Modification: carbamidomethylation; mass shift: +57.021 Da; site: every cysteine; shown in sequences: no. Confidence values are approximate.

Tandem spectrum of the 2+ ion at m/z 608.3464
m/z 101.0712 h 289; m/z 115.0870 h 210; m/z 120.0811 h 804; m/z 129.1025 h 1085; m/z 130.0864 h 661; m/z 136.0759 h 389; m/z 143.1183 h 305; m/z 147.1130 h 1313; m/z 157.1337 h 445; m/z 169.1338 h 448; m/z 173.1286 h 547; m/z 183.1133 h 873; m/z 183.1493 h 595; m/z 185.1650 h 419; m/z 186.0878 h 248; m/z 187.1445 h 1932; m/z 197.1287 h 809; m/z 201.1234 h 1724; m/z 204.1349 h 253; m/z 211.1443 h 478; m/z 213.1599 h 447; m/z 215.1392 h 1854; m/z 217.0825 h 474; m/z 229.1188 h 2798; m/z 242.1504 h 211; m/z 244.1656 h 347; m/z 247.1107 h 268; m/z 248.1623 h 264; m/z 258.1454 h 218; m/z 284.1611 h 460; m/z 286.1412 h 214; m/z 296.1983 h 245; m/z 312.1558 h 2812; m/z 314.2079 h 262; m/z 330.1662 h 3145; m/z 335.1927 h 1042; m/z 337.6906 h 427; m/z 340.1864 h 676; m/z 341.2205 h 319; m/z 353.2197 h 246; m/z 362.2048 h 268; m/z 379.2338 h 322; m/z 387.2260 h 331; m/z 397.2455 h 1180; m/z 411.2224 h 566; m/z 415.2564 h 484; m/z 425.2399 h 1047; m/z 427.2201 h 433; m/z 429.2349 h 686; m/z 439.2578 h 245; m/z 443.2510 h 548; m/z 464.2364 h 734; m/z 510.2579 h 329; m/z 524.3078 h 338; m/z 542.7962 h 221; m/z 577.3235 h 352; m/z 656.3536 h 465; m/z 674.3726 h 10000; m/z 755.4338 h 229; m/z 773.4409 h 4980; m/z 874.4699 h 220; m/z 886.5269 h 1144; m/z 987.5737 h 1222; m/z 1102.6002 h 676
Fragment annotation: y1+ +K = 147.1130 | y2+ +T = 248.1623 | y3+ +S = 335.1927 | y4+ +E = 464.2364 | y5+ +L = 577.3235 | y6+ +P = 674.3726 | y6++ = 337.6906 | y7+ +V = 773.4409 | y7++ = 387.2260 | y8+ +I = 886.5269 | y9+ +T = 987.5737 | y10+ +D = 1102.6002 | b2+ +LD = 229.1188 | b3+ +T = 330.1662 | b4+ +I = 443.2510 | y1-H2O+ = 129.1025 | y1-NH3+ = 130.0864 | y7-H2O+ = 755.4338 | y10-H2O++ = 542.7962 | b3-H2O+ = 312.1558 | b4-H2O+ = 425.2399 | b5-H2O+ = 524.3078 | a2+ = 201.1234 | a4+ = 415.2564 | int(VP-CO) = 169.1338 | int(PL-CO) = 183.1493 | int(IV-CO) = 185.1650 | int(TI-CO) = 187.1445 | int(VP) = 197.1287 | int(PL) = 211.1443 | int(IV) = 213.1599 | int(TI) = 215.1392 | int(DT) = 217.0825 | int(TIV-H2O) = 296.1983 | int(TIV) = 314.2079 | int(PLE) = 340.1864 | int(PLES) = 427.2201 | int(DTIV) = 429.2349 | int(VPLE) = 439.2578
Suggested sequence: LDTIVPLESTK - very strong, 99%
Mods: none
Molecular formula: C54H94N12O19
Precursor error: +2.0 ppm
Bond coverage: 10 of 10
Protein: Propionyl-CoA carboxylase beta chain, mitochondrial (PCCB, P05166)
Location: 302-312
Protein's organism: Homo sapiens
Neutral mass: 1214.678 Da

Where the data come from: The biological material was derived from Homo sapiens. The fragmentation method was HCD.